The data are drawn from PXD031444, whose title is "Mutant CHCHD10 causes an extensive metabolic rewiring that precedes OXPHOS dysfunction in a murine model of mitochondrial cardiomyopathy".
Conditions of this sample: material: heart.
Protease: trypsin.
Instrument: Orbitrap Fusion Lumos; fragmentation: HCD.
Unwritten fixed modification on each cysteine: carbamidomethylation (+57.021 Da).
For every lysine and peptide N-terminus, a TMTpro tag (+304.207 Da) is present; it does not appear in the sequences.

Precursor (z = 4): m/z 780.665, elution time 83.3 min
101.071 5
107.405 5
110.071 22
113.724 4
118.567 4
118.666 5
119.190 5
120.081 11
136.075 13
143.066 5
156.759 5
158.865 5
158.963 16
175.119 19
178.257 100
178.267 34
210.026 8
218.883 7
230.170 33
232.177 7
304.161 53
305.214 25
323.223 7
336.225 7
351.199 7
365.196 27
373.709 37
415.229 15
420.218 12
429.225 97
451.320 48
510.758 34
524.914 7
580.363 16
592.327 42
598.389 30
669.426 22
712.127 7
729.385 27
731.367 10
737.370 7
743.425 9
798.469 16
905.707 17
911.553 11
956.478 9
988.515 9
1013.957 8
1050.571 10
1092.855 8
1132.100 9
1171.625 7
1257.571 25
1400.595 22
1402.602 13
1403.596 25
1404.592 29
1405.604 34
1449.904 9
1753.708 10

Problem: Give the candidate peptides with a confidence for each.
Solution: TADHQYMEGFKYELEAFK
Est. probability: 99%

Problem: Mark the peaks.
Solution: b5²⁺ = 429.225; y1 = 451.320; b3 = 592.327; b6²⁺ = 510.758; y2 = 598.389; b4²⁺ = 365.196; b4 = 729.385; intact tag = 305.214; y3 = 669.426; imm. H = 110.071; y4 = 798.469; imm. Y = 136.075; b5-H2O²⁺ = 420.218; y5 = 911.553; imm. F = 120.081; y12²⁺ = 1050.571; y13²⁺ = 1132.100; imm. Q = 101.071

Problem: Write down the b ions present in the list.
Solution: b3, b4, b5 and b6.

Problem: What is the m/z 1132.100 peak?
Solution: It is y13²⁺ at m/z 1132.100: the last 13 residues (YMEGFKYELEAFK), charge 2+.

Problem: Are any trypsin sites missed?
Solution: 1, C-terminal to K11.

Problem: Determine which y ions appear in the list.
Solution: y1, y2, y3, y4, y5, y12 and y13.